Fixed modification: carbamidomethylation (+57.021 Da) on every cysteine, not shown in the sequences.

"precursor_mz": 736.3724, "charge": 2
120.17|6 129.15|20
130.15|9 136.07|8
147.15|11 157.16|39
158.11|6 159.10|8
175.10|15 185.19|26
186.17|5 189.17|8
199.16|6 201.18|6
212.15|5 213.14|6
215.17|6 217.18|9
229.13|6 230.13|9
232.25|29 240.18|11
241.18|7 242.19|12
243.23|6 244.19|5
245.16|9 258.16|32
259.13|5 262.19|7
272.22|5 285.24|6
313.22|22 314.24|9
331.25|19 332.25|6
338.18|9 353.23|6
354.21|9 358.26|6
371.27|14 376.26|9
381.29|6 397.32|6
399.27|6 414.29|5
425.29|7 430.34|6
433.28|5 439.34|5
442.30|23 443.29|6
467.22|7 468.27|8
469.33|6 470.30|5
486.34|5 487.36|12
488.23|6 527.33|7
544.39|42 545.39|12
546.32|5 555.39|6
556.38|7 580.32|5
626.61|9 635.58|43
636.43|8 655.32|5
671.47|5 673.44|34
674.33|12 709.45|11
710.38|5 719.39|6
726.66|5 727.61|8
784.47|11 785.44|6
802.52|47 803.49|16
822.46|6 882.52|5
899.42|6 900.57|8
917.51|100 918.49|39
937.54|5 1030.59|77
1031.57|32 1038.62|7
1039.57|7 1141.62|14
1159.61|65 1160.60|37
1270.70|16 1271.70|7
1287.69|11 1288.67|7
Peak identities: 175.10: y1 | 232.25: y2 | 331.25: y3 | 430.34: y4 | 487.36: y5 | 544.39: y6 | 673.44: y7 | 802.52: y8 | 917.51: y9 | 1030.59: y10 | 1159.61: y11 | 580.32: y11++ | 1287.69: y12 | 185.19: b2 | 313.22: b3 | 442.30: b4 | 555.39: b5 | 1141.62: b11 | 215.17: y2-NH3 | 655.32: y7-H2O | 784.47: y8-H2O | 899.42: y9-H2O | 1270.70: y12-NH3 | 635.58: y12-H2O++ | 425.29: b4-NH3 | 157.16: a2 | 285.24: a3 | 414.29: a4 | 443.29: b4 isotope | 545.39: y6 isotope | 674.33: y7 isotope | 803.49: y8 isotope | 918.49: y9 isotope | 1031.57: y10 isotope | 1160.60: y11 isotope | 1271.70: y12-NH3 isotope | 1288.67: y12 isotope
Best match: ALQELDEEGGVVGR [very high, 99%]
Formula: C61H102N18O24
Error: -0.8 ppm
Share of listed intensity explained: 64%
Organism: Exaiptasia diaphana
Observed mass: 1470.730 Da

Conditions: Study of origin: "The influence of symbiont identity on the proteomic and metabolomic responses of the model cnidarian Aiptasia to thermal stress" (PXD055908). The sample material stems from Exaiptasia diaphana. The sample: material: host tissue fraction (symbionts removed). Digested with trypsin. Precursors were fragmented using HCD; instrument: Orbitrap Fusion Lumos. Fragment masses are of low resolution, good to about 0.5 m/z.